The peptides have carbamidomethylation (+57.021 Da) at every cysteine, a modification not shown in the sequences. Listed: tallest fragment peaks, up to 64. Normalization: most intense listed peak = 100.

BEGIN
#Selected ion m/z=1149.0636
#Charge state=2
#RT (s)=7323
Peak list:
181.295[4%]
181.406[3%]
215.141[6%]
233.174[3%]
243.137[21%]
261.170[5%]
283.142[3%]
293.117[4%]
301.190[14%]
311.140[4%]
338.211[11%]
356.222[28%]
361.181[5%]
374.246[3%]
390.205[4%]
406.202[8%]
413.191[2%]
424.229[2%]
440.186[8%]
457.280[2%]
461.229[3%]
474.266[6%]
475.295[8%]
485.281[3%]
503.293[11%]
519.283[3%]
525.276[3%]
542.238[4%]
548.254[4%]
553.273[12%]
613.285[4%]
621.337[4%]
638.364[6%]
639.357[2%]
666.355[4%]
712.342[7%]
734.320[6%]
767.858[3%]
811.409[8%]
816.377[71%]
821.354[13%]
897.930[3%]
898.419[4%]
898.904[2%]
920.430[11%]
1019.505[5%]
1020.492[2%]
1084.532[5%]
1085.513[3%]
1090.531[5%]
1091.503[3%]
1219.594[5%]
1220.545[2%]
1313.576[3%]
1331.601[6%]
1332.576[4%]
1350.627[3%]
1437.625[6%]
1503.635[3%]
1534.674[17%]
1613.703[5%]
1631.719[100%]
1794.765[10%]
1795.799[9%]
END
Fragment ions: 215.141 a2, 243.137 b2, 301.190 y3, 311.140 internal FY, 338.211 b3-H2O, 356.222 b3, 374.246 internal LLF, 413.191 internal PPSM, 424.229 internal LFY, 461.229 y4, 475.295 a4, 485.281 b4-H2O, 503.293 b4, 548.254 y5, 638.364 a5, 666.355 b5, 734.320 y7, 767.858 y15^2, 816.377 y16^2, 821.354 y8, 897.930 y17^2, 920.430 y9, 1019.505 y10, 1084.532 y20^2, 1090.531 y11, 1219.594 y12, 1350.627 y13, 1437.625 y14
Rank 1: ELLFYPPSMEAVVSGESCPGK
Estimated probability: 0.99
Matched intensity: 49%
Bond coverage: 17 of 20
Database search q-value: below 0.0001
Observed mass: 2296.113 Da

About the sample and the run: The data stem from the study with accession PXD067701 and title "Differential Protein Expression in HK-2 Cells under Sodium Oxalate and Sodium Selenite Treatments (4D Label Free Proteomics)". The origin of the sample is Homo sapiens. Sample details: strain: HK-2; material: cells. Protein cleavage by trypsin. The spectra come from Q Exactive, and fragmentation was by HCD.